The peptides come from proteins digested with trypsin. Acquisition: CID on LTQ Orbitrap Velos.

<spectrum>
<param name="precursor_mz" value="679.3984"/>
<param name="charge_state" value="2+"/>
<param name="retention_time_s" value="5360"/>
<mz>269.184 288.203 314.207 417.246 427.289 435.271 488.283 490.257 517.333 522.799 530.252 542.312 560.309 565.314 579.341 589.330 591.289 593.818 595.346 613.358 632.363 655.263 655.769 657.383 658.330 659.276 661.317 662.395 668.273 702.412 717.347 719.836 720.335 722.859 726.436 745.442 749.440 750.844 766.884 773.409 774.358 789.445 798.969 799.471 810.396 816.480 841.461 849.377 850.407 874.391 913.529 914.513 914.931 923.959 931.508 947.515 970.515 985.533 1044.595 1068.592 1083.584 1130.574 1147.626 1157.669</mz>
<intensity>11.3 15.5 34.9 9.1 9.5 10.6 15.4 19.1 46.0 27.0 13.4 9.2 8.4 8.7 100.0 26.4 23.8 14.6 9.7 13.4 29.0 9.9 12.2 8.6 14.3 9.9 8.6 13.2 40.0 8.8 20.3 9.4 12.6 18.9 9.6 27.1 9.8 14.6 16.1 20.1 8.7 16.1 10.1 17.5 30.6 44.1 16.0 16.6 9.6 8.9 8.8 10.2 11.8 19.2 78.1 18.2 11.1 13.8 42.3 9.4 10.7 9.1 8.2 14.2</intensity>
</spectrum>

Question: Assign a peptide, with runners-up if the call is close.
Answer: SLLLDAIDELKK, firm, 99%

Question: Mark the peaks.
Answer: b3 (314.207), b4 (427.289), y4 (517.333), y9(2+) (522.799), b5 (542.312), y10(2+) (579.341), b6-18 (595.346), b6 (613.358), y5 (632.363), b7 (726.436), y6 (745.442), y7 (816.480), b8 (841.461), y8 (931.508), b9 (970.515), y9 (1044.595), b10 (1083.584), y10 (1157.669)

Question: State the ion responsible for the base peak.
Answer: Ion: y10(2+). m/z: 579.341. Corresponds to the last 10 residues (LLDAIDELKK), charge 2+.

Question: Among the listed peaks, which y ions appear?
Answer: y4, y5, y6, y7, y8, y9 and y10.